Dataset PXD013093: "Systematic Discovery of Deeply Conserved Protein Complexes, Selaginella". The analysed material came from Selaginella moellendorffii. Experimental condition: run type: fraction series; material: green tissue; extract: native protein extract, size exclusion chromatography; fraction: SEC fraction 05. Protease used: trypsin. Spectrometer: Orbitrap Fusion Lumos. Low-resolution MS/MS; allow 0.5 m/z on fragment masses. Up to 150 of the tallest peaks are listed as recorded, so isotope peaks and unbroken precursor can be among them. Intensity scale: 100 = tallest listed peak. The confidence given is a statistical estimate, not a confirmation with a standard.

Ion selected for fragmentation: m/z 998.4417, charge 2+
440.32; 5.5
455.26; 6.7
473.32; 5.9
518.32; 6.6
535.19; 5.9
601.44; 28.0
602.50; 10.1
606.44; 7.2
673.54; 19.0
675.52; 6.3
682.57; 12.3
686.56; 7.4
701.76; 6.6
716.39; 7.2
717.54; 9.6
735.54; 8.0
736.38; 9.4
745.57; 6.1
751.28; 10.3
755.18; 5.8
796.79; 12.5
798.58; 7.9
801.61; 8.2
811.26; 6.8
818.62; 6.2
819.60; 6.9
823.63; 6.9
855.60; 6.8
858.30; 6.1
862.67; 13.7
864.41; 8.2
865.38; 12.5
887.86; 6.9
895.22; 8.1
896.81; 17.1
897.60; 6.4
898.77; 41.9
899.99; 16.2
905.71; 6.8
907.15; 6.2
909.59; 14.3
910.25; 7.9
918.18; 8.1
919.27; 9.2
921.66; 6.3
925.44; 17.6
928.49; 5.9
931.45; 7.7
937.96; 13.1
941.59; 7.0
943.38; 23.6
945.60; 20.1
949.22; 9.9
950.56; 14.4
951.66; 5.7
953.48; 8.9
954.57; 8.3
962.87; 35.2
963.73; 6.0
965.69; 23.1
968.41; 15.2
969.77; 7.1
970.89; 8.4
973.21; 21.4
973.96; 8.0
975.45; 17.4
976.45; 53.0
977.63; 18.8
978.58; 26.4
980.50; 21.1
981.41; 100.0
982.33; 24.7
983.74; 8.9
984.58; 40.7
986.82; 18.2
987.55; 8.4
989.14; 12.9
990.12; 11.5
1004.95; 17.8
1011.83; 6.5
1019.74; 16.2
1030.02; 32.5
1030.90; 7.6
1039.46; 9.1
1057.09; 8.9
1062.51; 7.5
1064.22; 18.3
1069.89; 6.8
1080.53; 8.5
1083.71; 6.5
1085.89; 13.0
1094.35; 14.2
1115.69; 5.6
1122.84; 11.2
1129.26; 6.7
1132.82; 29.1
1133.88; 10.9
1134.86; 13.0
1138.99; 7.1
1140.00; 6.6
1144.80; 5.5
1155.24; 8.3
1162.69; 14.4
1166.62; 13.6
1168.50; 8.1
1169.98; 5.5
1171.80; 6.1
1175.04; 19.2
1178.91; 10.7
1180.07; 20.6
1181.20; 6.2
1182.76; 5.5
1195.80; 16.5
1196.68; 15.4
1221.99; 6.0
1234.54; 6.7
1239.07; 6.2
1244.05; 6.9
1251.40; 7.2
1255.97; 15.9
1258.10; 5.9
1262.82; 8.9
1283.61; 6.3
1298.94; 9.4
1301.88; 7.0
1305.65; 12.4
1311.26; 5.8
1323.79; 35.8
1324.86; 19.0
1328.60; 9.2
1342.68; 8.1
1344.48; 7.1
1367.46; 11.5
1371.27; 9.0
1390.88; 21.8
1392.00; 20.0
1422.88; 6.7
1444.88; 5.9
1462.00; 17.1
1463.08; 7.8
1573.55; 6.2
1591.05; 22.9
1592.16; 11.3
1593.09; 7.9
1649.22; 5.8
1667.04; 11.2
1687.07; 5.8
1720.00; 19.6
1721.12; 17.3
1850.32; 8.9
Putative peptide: SLEPFVQW[+31.9898]LEEAEEEE (about even)
Peak labels:
| m/z | ion |
|---|---|
| 518.32 | y4-NH3 |
| 606.44 | y5 |
| 673.54 | b6 |
| 735.54 | y6 |
| 801.61 | b7 |
| 864.41 | y7 |
| 977.63 | y8 |
| 1019.74 | b8 |
| 1115.69 | b9-NH3 |
| 1132.82 | b9 |
| 1133.88 | b9 iso1 |
| 1195.80 | y9 |
| 1196.68 | y9 iso1 |
| 1323.79 | y10 |
| 1324.86 | y10 iso1 |
| 1390.88 | b11 |
| 1392.00 | b11 iso1 |
| 1422.88 | y11 |
| 1444.88 | b12-NH3 |
| 1462.00 | b12 |
| 1463.08 | b12 iso1 |
| 1591.05 | b13 |
| 1592.16 | b13 iso1 |
| 1667.04 | y13 |
| 1720.00 | b14 |
| 1721.12 | b14 iso1 |